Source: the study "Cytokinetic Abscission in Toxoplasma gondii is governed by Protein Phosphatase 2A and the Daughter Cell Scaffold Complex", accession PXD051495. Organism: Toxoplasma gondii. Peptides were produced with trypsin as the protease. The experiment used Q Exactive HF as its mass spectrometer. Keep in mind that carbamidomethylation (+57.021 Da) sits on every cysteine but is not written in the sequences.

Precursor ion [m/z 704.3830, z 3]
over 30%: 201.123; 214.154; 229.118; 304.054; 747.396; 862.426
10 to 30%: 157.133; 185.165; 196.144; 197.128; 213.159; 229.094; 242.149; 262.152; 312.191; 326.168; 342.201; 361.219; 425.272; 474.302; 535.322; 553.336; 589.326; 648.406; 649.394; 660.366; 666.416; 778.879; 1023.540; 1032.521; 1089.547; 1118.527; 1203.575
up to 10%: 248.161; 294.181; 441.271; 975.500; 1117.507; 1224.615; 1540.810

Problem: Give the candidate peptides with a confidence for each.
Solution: QIPTIILENGGLDSADIVSR
Reliability: 99%

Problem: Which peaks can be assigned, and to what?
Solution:
| m/z | ion |
|---|---|
| 185.165 | int(IV-CO) |
| 201.123 | int(LD-CO) |
| 213.159 | int(IV) |
| 214.154 | a2 |
| 229.094 | int(NGG) |
| 229.118 | int(LD) |
| 242.149 | b2 |
| 262.152 | y2 |
| 294.181 | int(IPT-H2O) |
| 312.191 | int(IPT) |
| 361.219 | y3 |
| 425.272 | int(IPTI) |
| 474.302 | y4 |
| 535.322 | b5-H2O |
| 553.336 | b5 |
| 589.326 | y5 |
| 648.406 | b6-H2O |
| 649.394 | b6-NH3 |
| 660.366 | y6 |
| 666.416 | b6 |
| 747.396 | y7 |
| 862.426 | y8 |
| 975.500 | y9 |
| 1032.521 | y10 |
| 1089.547 | y11 |
| 1203.575 | y12 |
| 1540.810 | y15-H2O |

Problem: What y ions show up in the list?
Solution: y2, y3, y4, y5, y6, y7, y8, y9, y10, y11 and y12.

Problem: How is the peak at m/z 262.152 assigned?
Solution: The ion at m/z 262.152 is y2, corresponding to the last 2 residues (SR), charge 1+.

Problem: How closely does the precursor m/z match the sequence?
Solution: With a calculated m/z of 704.3829, the error comes to +0.1 ppm.

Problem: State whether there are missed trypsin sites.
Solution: There are none.